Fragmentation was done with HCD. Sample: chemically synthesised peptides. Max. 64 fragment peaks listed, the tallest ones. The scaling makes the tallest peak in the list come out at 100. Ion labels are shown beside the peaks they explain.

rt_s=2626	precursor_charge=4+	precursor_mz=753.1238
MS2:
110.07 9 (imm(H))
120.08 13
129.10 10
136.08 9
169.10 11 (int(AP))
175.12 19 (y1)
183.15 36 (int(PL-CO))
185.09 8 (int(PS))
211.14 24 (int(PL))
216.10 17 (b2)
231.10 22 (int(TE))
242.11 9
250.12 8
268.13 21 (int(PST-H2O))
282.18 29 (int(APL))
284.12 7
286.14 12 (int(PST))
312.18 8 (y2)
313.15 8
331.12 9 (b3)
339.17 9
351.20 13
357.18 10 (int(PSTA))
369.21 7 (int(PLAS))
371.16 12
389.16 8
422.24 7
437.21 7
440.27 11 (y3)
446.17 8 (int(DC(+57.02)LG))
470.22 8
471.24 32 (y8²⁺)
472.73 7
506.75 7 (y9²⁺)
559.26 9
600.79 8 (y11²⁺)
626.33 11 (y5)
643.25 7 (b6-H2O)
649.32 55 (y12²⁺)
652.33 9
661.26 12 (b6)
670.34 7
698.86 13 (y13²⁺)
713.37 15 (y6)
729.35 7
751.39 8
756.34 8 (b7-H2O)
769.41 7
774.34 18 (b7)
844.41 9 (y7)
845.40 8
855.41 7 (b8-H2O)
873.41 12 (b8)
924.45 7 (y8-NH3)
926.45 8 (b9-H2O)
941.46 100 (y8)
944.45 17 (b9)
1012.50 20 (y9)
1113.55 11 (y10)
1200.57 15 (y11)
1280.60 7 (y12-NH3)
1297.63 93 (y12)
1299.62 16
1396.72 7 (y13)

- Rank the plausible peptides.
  {"SQDC(+57.02)LGLVAPLASATEVPSTAPMSGEKHR": 0.99}

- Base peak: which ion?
  m/z: 941.46 | Ion: y8 | Description: the last 8 residues (PMSGEKHR), charge 1+

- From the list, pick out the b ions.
  b2, b3, b6, b7, b8 and b9.

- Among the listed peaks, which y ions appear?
  y1, y2, y3, y5, y6, y7, y8, y9, y10, y11, y12 and y13.

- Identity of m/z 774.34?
  The peak at m/z 774.34 is b7: the first 7 residues (SQDCLGL), charge 1+.